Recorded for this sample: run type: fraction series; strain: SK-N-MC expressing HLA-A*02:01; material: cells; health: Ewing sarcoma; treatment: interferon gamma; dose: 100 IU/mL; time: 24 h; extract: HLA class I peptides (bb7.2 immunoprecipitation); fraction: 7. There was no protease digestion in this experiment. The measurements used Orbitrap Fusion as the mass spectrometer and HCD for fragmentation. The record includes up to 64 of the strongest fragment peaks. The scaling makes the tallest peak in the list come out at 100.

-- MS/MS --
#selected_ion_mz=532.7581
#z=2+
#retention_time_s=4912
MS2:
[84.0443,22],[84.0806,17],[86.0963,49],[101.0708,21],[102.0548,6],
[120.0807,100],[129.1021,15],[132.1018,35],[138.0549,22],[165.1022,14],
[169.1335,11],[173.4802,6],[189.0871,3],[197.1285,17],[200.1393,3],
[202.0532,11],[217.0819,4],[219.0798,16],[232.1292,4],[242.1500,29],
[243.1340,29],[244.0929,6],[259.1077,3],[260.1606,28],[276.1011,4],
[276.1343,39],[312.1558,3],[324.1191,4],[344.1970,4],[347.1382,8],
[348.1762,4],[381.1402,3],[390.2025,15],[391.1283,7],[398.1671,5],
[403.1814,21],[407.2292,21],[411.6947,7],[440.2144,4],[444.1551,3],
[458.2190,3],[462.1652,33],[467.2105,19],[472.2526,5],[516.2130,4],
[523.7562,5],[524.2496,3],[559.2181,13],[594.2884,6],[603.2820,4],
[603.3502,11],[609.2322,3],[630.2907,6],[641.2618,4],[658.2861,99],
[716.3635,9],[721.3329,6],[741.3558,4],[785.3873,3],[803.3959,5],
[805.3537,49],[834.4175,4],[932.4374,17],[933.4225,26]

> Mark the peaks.
y1 +L 132.1018, y2 +Q 260.1606, y3 +F 407.2292, y5 +PV 603.3502, b2 +AM[Oxidation] 219.0798, b3 +Q 347.1382, b4 +D 462.1652, b5 +P 559.2181, b6 +V 658.2861, b7 +F 805.3537, y2-H2O 242.1500, y2-NH3 243.1340, y3-NH3 390.2025, b4-CH4SO 398.1671, b4-H2O 444.1551, b6-CH4SO 594.2884, b6-NH3 641.2618, b7-CH4SO 741.3558, a6 630.2907, precursor-H2O(2+) 523.7562, precursor-NH3(2+) 524.2496, int(PV-CO) 169.1335, int(PV) 197.1285, int(QD) 244.0929, int(M[Oxidation]Q) 276.1011, int(FQ) 276.1343, int(DPV) 312.1558, int(PVF) 344.1970, int(M[Oxidation]QD) 391.1283, int(QDPV) 440.2144, int(PVFQ) 472.2526, immonium Q-NH3 84.0443, immonium L/I 86.0963, immonium Q 101.0708, immonium F 120.0807

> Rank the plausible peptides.
AM[Oxidation]QDPVFQL (near certain, 99%)

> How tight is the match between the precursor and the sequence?
The calculated m/z equals 532.7577; accordingly, the error equals +0.8 ppm.